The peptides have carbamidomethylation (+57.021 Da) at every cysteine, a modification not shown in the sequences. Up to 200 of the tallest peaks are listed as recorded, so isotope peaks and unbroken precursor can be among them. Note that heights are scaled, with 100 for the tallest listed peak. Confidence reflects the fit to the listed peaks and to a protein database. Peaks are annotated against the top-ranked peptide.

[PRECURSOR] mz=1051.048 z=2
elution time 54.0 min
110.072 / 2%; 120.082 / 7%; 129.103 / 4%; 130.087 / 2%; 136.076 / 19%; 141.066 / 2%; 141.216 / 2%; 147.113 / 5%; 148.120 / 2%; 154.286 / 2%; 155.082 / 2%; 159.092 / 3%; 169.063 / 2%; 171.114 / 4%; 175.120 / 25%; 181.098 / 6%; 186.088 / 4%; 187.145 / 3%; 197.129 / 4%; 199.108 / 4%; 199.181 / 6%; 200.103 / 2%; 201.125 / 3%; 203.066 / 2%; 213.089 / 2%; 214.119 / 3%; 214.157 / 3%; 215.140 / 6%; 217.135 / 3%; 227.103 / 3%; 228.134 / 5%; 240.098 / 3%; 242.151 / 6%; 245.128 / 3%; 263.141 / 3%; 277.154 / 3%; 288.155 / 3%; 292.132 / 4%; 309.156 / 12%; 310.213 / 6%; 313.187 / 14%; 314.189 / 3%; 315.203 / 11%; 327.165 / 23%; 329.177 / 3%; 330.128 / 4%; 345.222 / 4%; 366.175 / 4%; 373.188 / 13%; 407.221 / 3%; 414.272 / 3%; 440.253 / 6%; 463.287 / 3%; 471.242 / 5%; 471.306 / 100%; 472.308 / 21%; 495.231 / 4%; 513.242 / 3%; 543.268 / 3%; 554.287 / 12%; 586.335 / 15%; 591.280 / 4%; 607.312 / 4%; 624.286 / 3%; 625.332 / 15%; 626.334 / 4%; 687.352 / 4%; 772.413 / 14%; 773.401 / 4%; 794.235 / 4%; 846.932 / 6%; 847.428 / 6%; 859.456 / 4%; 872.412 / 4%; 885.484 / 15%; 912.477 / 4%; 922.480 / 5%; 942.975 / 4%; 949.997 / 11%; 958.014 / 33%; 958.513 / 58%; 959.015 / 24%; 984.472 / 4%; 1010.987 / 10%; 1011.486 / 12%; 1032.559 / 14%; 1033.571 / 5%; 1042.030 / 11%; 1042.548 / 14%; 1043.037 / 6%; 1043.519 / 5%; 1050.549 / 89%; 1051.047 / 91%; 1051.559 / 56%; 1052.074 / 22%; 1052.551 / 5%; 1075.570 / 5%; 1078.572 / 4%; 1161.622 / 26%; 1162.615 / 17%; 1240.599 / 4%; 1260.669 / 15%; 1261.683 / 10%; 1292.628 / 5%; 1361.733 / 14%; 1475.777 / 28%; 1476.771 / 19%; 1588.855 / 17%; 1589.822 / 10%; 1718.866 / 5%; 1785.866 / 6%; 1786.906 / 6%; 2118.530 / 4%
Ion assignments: y_1 at 175.12 | y_4 at 471.31 | y_5 at 586.34 | y_6 at 772.41 | y_7 at 885.48 | y_8 at 1032.56 | y_9 at 1161.62 | y_10 at 1260.67 | y_11 at 1361.73 | y_12 at 1475.78 | y_13 at 1588.86 | y_16++ at 958.01 | b_2 at 186.09 | b_6 at 625.33 | b_2-NH3 at 169.06 | b_4-H2O at 366.18 | b_5-NH3 at 495.23 | b_6-H2O at 607.31 | b_9-NH3 at 922.48 | parent-NH3++ at 1042.03 | parent++ at 1050.55 | int PT-CO at 171.11 | int PT-H2O at 181.10 | int PT at 199.11 | int TV at 201.13 | int DP at 213.09 | int QL-CO at 214.16 | int LN at 228.13 | int QL at 242.15 | int PTQ-H2O at 309.16 | int PTQ at 327.17 | int PTQL at 440.25 | Imm-F at 120.08 | Imm-W at 159.09 | y_4 iso1 at 472.31 | b_6 iso1 at 626.33 | y_16++ iso1 at 958.51 | y_16++ iso2 at 959.02 | y_8 iso1 at 1033.57 | parent++ iso1 at 1051.05 | y_9 iso1 at 1162.62 | y_10 iso1 at 1261.68 | y_12 iso1 at 1476.77
Call: ANPTQLNTVEFLWDPAKR via the M+1 peak
Conf.: 80%
Close rivals: ANPTQ[Deamidated]LNTVEFLWDPAKR 10%
The 1 Da shift has two readings: isotope or deamidation.
Protein match: Alpha-globin transcription factor CP2 (TFCP2, Q12800)
Position in protein: 165-182
Species: Homo sapiens

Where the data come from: Organism(s): Homo sapiens. The digestion used trypsin. The fragments were produced by HCD.